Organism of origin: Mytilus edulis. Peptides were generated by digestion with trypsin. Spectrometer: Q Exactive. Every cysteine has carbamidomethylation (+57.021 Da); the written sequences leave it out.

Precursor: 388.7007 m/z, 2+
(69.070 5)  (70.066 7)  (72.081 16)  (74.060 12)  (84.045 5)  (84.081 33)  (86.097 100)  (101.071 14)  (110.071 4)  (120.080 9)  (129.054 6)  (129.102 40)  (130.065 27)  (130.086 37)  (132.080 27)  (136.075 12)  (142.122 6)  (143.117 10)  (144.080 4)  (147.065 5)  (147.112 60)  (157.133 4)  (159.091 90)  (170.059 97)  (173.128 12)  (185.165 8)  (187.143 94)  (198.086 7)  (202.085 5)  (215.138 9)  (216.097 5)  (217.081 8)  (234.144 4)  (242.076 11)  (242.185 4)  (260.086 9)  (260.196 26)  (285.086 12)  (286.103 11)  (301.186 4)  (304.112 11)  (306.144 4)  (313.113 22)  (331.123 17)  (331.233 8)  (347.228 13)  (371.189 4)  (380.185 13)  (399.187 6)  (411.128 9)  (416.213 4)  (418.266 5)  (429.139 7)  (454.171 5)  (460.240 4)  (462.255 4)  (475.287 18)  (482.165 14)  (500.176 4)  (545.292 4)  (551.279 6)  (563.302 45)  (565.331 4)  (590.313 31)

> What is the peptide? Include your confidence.
  WDGSAIK - 0.99

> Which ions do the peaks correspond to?
- imm. L/I, 86.097
- imm. W, 159.091
- y1, 147.112
- y1-H2O, 129.102
- y1-NH3, 130.086
- imm. K-NH3, 84.081
- y6, 590.313
- y2, 260.196
- y5, 475.287
- internal DGSA, 331.123
- p-NH3++, 380.185
- internal DGS-H2O, 242.076
- internal DGS, 260.086
- y3, 331.233
- internal GSA-H2O, 198.086
- y4, 418.266
- internal GSA, 216.097
- y2-H2O, 242.185

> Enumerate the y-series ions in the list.
y1, y2, y3, y4, y5 and y6.

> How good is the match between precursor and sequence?
Theoretical m/z = 388.7005, thus error = +0.5 ppm.